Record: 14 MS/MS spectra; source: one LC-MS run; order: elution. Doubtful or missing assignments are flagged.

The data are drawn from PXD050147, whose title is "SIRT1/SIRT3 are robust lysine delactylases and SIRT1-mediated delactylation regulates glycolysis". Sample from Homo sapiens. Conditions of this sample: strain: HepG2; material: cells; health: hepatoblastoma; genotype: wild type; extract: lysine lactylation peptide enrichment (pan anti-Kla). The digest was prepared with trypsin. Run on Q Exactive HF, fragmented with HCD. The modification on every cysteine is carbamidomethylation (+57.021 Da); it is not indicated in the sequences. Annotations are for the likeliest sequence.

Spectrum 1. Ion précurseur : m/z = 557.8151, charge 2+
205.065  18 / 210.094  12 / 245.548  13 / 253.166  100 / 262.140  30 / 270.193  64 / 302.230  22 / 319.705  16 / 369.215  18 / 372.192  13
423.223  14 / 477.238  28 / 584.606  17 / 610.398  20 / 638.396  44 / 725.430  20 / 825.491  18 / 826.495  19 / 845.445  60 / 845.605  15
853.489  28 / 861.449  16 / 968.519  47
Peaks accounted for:
y2: 262.140
y4: 477.238
y7: 845.445
y7++: 423.223
b2: 270.193
b5: 638.396
b5++: 319.705
b6: 725.430
b7: 853.489
b8: 968.519
y3-H2O: 372.192
b2-NH3: 253.166
a7: 825.491
internal-PAK[+72.0211]: 369.215
a7 iso1: 826.495
Suggested sequence: LRPAK[+72.0211]SQDK
Posterior probability: 0.90
Species: Homo sapiens

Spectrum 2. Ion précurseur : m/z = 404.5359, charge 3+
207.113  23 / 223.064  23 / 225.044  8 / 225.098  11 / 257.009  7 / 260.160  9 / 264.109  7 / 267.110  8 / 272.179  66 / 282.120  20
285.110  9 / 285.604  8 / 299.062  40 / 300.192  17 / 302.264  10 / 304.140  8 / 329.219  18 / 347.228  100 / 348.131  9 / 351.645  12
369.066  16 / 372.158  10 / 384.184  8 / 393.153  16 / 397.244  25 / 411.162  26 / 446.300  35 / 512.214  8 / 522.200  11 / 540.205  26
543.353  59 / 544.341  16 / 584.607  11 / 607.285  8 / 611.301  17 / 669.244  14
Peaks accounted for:
y2: 347.228
y3: 446.300
y4: 543.353
y4++: 272.179
b3: 282.120
b4: 411.162
b5: 540.205
b6: 669.244
y2-H2O: 329.219
b3-H2O: 264.109
b4-H2O: 393.153
b5-H2O: 522.200
a5: 512.214
internal-SH: 225.098
internal-HE: 267.110
internal-VK[+72.0211]: 300.192
internal-PVK[+72.0211]: 397.244
Suggested sequence: GSHEEEPVK[+72.0211]K
Posterior probability: 0.85
Lower-ranked matches: GSHEEEPVKK[+72.0211], 0.05
Species: Homo sapiens

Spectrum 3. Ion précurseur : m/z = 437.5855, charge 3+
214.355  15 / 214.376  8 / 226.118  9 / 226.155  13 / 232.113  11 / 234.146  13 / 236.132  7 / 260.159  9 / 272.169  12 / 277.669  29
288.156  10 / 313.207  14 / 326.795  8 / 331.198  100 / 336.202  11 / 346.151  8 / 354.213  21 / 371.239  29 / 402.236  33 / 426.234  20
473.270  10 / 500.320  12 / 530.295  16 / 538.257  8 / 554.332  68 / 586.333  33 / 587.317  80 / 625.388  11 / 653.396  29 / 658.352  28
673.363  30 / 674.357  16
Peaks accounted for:
y2: 234.146
y3: 331.198
y4: 402.236
y5: 473.270
y6: 530.295
y7: 587.317
y8: 658.352
b2: 226.155
b3: 354.213
b4: 554.332
b4++: 277.669
b5: 653.396
b3-H2O: 336.202
internal-PQ: 226.118
internal-PQK[+72.0211]: 426.234
Suggested sequence: KPQK[+72.0211]VAGGAAPSK
Posterior probability: 0.85
Lower-ranked matches: K[+72.0211]PQKVAGGAAPSK, 0.05
Species: Homo sapiens

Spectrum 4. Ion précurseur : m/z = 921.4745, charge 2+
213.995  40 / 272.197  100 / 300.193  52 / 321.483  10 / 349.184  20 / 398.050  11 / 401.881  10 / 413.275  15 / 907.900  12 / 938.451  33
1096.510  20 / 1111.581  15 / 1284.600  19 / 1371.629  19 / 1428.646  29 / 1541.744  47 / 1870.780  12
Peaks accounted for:
y3: 349.184
y9: 938.451
y11: 1096.510
y13: 1284.600
y14: 1371.629
y15: 1428.646
y16: 1541.744
b2: 300.193
b3: 413.275
a2: 272.197
Suggested sequence: K[+72.0211]VLGSSTSATNSTSVSSR via the M+1 peak
Posterior probability: 0.40
Lower-ranked matches: anything else, 0.60

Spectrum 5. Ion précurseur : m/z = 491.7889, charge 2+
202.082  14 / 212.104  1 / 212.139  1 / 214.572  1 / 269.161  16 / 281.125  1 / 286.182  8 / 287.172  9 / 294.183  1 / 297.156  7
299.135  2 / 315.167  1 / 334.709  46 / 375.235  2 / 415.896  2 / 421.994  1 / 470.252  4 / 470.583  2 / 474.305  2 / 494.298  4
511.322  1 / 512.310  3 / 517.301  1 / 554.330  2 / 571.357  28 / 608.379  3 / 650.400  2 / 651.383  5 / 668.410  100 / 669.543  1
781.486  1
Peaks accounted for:
y2: 375.235
y3: 474.305
y4: 571.357
y4++: 286.182
y5: 668.410
y5++: 334.709
b3: 202.082
b4: 315.167
y4-NH3: 554.330
y5-NH3: 651.383
b4-H2O: 297.156
a4: 287.172
internal-PPV: 294.183
internal-PPVK[+72.0211]: 494.298
Suggested sequence: GGSLPPVK[+72.0211]R
Posterior probability: 0.90
Species: Homo sapiens

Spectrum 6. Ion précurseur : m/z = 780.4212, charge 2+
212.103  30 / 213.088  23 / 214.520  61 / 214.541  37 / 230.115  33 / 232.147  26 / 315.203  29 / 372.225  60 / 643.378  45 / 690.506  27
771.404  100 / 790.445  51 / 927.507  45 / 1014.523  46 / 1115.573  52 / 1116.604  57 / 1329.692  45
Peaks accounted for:
y3: 315.203
y4: 372.225
y6: 643.378
y7: 790.445
y8: 927.507
y9: 1014.523
y10: 1115.573
y12: 1329.692
b2: 230.115
b2-H2O: 212.103
b2-NH3: 213.088
p-NH3++: 771.404
Suggested sequence: QTTITSHFAK[+72.0211]GPAK via the M+1 peak
Posterior probability: 0.90
Species: Homo sapiens

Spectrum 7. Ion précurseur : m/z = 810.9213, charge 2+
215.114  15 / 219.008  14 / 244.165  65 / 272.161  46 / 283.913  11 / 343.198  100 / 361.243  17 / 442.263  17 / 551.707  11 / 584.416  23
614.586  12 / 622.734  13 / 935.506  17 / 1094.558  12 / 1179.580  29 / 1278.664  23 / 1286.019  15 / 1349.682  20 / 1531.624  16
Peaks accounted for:
y3: 361.243
y9: 935.506
y11: 1179.580
y13: 1349.682
b2: 272.161
b3: 343.198
b4: 442.263
a2: 244.165
Suggested sequence: K[+72.0211]AAVEDSGTTVETIK
Posterior probability: 0.40
Lower-ranked matches: anything else, 0.60

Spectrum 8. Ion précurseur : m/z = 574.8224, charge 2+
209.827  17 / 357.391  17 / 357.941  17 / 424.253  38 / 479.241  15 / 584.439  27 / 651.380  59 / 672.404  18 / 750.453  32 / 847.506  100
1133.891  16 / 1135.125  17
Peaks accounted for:
y4: 651.380
y5: 750.453
y6: 847.506
y6++: 424.253
b8-NH3++: 479.241
Suggested sequence: SDVPVYLK[+72.0211]R
Posterior probability: 0.40
Lower-ranked matches: anything else, 0.60

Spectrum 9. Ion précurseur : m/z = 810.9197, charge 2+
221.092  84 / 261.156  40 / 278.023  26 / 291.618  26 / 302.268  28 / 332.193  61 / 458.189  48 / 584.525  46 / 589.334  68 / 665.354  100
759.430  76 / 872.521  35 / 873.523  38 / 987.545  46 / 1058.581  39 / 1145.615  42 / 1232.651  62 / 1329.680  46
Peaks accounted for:
y3: 261.156
y4: 332.193
y6: 589.334
y8: 759.430
y9: 872.521
y10: 987.545
y11: 1058.581
y12: 1145.615
y13: 1232.651
y14++: 665.354
b2: 221.092
internal-PSSAD: 458.189
y9 iso1: 873.523
Suggested sequence: YGAPSSADLGLGK[+72.0211]AGGK
Posterior probability: 0.90
Species: Homo sapiens

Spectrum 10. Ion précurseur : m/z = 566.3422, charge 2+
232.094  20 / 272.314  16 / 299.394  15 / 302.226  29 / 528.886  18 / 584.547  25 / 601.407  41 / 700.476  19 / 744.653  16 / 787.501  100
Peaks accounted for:
y4: 601.407
y5: 700.476
y6: 787.501
b3: 232.094
Suggested sequence: SGSISVK[+72.0211]IIR
Posterior probability: 0.40
Lower-ranked matches: anything else, 0.60

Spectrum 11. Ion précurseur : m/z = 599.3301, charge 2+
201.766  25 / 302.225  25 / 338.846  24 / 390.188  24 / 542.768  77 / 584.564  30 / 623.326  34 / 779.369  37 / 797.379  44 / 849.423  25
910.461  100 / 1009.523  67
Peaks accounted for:
b6: 623.326
b8: 797.379
b9: 910.461
b10: 1009.523
b8-H2O: 779.369
b8-H2O++: 390.188
Suggested sequence: NPPGGK[+72.0211]SSLVLG
Posterior probability: 0.30
Lower-ranked matches: anything else, 0.70

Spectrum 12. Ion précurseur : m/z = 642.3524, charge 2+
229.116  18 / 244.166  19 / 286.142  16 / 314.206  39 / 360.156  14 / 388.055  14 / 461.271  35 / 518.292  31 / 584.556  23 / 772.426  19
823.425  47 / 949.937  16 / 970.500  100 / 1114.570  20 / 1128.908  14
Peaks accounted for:
b2: 314.206
b3: 461.271
b4: 518.292
b7: 823.425
Suggested sequence: LK[+72.0211]FGTFGGLGSK
Posterior probability: 0.40
Lower-ranked matches: anything else, 0.60

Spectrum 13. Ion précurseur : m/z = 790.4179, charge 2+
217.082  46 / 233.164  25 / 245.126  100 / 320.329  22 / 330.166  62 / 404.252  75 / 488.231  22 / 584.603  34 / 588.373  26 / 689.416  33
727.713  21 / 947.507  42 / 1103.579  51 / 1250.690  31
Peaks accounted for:
y3: 404.252
y5: 588.373
y6: 689.416
y8: 947.507
b2: 217.082
b3: 330.166
Suggested sequence: TDIFGVEETAIGK[+72.0211]K
Posterior probability: 0.90
Species: Homo sapiens

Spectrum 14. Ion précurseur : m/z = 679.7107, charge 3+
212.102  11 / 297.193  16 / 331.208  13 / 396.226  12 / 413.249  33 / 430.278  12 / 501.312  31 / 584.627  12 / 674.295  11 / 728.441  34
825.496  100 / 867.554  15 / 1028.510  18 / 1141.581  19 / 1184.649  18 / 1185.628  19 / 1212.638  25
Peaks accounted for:
y3: 331.208
y4: 430.278
y5: 501.312
y8: 728.441
y9: 825.496
y9++: 413.249
b9: 1028.510
b10: 1141.581
b11: 1212.638
internal-PGG: 212.102
internal-PGGLA: 396.226
Suggested sequence: DSDK[+72.0211]RPSLGLAPGGLAVVGR
Posterior probability: 0.40
Lower-ranked matches: anything else, 0.60